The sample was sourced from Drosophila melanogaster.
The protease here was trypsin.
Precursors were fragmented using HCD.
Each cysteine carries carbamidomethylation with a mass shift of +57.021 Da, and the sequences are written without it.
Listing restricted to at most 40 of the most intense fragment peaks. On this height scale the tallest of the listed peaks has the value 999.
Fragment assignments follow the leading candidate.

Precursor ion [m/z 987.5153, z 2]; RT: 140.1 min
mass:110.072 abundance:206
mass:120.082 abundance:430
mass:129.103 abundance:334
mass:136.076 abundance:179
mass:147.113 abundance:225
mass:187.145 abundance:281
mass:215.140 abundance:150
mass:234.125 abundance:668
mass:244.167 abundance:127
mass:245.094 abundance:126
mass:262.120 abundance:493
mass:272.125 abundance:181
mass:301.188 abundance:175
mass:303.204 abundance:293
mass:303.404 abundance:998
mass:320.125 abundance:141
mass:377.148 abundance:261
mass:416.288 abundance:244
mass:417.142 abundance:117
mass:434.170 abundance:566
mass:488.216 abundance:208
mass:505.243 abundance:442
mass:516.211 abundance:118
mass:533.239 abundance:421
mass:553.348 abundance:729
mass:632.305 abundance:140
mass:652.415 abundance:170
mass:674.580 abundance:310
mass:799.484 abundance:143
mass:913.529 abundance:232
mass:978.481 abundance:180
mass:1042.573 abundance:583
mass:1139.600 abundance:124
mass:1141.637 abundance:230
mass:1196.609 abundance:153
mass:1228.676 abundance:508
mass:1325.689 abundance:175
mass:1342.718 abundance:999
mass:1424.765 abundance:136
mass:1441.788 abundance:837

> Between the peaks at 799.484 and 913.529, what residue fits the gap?
Here the gap is 114.045, a match for asparagine (N) with its residue mass of 114.043.

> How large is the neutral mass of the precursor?
1973.016 Da, i.e. (m/z − 1.00728) × 2.

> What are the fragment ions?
[(110.072, "imm(H)"), (120.082, "imm(F)"), (129.103, "y1-H2O"), (147.113, "y1"), (234.125, "a2"), (245.094, "b2-NH3"), (262.120, "b2"), (272.125, "internal-DGV"), (303.204, "y3"), (320.125, "internal-FDG"), (377.148, "b3"), (416.288, "y4"), (417.142, "b4-NH3"), (434.170, "b4"), (505.243, "a5"), (516.211, "b5-NH3"), (533.239, "b5"), (553.348, "y5"), (632.305, "b6"), (652.415, "y6"), (799.484, "y7"), (913.529, "y8"), (1042.573, "y9"), (1141.637, "y10"), (1228.676, "y11"), (1325.689, "y12-NH3"), (1342.718, "y12"), (1424.765, "y13-NH3"), (1441.788, "y13")]

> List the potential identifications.
NFDGVVNSVENFVHLGVK - high, 99%